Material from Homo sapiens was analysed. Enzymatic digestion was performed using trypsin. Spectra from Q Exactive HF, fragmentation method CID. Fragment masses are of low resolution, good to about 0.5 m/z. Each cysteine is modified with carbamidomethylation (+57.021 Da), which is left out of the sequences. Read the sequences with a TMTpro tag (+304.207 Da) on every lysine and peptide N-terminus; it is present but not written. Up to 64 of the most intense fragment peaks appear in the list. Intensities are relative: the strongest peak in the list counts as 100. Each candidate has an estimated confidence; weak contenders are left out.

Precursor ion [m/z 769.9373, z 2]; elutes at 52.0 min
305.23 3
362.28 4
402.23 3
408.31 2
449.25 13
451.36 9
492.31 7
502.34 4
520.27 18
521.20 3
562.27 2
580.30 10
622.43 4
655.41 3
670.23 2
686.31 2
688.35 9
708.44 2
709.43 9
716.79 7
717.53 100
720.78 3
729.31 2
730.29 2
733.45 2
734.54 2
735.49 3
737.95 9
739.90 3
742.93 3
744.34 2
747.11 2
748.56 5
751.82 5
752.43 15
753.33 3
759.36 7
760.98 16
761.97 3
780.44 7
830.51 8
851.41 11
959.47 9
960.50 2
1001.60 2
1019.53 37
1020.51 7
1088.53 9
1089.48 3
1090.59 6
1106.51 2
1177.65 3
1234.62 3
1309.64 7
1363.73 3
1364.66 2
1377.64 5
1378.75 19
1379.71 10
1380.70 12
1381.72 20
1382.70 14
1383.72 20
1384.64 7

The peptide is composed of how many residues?
It has 10 residues.

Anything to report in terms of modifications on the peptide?
Nope.

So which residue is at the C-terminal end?
K (lysine).

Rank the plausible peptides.
  GSAPAAAEEK (99%)

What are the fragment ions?
362.28 b1; 449.25 b2; 451.36 y1; 492.31 a3; 502.34 b3-H2O; 520.27 b3; 521.20 b3 13C; 562.27 y2-H2O; 580.30 y2; 688.35 b5; 709.43 y3; 759.36 b6; 760.98 p-H2O²⁺; 780.44 y4; 830.51 b7; 851.41 y5; 959.47 b8; 960.50 b8 13C; 1001.60 y7-H2O; 1019.53 y7; 1020.51 y7 13C; 1088.53 b9; 1089.48 b9 13C; 1090.59 y8; 1177.65 y9

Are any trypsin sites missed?
Count: 0.

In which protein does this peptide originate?
Large ribosomal subunit protein P2 (RPLP2, P05387), residues 85 to 94.

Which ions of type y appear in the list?
y1, y2, y3, y4, y5, y7, y8 and y9.

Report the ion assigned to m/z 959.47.
Ion: b8. m/z: 959.47. Corresponds to the first 8 residues (GSAPAAAE), charge 1+.